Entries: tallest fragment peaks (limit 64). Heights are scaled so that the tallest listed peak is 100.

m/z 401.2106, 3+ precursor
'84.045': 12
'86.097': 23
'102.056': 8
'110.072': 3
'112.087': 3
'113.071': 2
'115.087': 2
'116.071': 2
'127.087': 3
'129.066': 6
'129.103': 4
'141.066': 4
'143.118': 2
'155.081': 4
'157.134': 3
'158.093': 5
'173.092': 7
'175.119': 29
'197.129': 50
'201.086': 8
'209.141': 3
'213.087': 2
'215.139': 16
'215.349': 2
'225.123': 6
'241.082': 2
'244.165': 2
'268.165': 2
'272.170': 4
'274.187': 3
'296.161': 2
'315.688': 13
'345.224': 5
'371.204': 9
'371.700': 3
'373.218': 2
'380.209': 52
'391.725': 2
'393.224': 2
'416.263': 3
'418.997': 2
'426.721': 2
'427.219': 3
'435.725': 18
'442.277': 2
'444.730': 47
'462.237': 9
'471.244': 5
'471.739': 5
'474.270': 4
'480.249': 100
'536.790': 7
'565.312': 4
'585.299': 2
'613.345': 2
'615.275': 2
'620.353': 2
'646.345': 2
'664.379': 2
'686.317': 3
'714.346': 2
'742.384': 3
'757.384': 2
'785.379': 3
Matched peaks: 175.12 y1, 274.19 y2, 345.22 y3, 474.27 y4, 315.69 y5^2+, 380.21 y6^2+, 444.73 y7^2+, 480.25 y8^2+, 536.79 y9^2+, 158.09 y1-NH3, 613.35 y5-NH3, 742.38 y6-NH3, 371.20 y6-H2O^2+, 371.70 y6-NH3^2+, 435.73 y7-H2O^2+, 471.24 y8-H2O^2+, 471.74 y8-NH3^2+, 225.12 b2-H2O, 296.16 b3-H2O, 102.06 a1, 215.14 a2, 173.09 AE-CO internal, 201.09 AE internal, 84.05 imm. E-H2O, 86.10 imm. L/I, 112.09 imm. R-NH3
Sequences that fit:
1. ELAEEREAVR [99%]
Chemical formula: C49H84N16O19
Calculated mass: 1200.6099 Da
Precursor error: +0.1 ppm
Cleavages seen: 9 of 9
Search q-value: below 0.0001
Order not fixed by the main ion series: none

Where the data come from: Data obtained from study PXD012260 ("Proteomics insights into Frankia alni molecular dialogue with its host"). In terms of species, the sample is from Frankia alni ACN14a. Experimental condition: strain: ACN14a. The protease used was trypsin. The spectra were recorded on Q Exactive.